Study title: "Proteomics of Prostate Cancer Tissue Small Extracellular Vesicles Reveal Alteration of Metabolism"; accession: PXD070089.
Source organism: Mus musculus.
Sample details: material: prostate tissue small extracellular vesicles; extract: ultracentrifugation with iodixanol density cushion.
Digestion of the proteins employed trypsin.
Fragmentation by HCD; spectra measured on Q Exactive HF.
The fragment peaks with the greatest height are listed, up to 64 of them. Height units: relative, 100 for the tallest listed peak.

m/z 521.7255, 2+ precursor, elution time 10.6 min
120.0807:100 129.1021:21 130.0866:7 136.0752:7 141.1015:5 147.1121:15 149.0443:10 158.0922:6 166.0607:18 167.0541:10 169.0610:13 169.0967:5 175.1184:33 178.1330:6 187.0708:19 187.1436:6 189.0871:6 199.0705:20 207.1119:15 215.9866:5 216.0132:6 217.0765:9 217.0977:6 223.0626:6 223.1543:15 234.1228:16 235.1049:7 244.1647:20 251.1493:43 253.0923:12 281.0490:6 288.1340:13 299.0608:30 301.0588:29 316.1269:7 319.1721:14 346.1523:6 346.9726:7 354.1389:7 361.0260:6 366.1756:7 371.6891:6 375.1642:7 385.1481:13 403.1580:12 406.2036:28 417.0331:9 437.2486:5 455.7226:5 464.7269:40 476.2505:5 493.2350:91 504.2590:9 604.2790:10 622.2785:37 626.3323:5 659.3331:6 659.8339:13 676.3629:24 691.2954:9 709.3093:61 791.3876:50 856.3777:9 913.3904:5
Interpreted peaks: 120.08 (imm. F), 158.09 (y1-NH3), 169.06 (b2-H2O), 175.12 (y1), 187.07 (b2), 207.11 (int(FS-CO)), 217.10 (int(FS-H2O)), 235.10 (int(FS)), 316.13 (b3-H2O), 319.17 (y3), 346.15 (y7-H2O^2), 403.16 (b4-H2O), 406.20 (y4), 493.24 (y5), 622.28 (y6), 691.30 (y7-H2O), 709.31 (y7), 856.38 (y8), 913.39 (y9)
Best match: EGFSESSGSR, 99%
Mass error: +0.1 ppm | Explained intensity: 45% | Species: Mus musculus | Order taken from the database: G8-S9